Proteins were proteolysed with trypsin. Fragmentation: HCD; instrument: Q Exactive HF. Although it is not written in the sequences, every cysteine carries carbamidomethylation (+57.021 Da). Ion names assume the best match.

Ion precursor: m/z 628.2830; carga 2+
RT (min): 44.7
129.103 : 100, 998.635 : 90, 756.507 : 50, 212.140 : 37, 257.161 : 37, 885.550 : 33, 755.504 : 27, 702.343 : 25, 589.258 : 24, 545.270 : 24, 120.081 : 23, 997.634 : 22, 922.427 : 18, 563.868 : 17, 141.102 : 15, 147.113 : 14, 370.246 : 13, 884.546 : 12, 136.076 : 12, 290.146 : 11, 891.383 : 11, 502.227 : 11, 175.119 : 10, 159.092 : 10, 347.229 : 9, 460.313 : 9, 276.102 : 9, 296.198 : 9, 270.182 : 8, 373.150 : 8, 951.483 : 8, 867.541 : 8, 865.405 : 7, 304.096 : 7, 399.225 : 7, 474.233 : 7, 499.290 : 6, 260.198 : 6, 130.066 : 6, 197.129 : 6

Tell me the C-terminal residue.
It is arginine (R).

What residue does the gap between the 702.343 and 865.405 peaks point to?
The gap comes to 163.062. The residue that fits is tyrosine (Y), residue mass 163.063.

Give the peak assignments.
y6+	702.343
y5+	589.258
F immonium	120.081
y8+	922.427
Y immonium	136.076
y2+	290.146
y4+	502.227
y1+	175.119
b4-H2O+	373.150
y7+	865.405

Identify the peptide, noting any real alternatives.
EGFGYLSPDDR
Confidence: very strong

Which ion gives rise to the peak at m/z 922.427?
The annotation at m/z 922.427 is y8+, which stands for the last 8 residues (GYLSPDDR), charge 1+.

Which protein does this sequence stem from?
Fgg protein (fgg, Q7ZVG7), residues 233 to 243.

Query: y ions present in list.
y1, y2, y4, y5, y6, y7 and y8.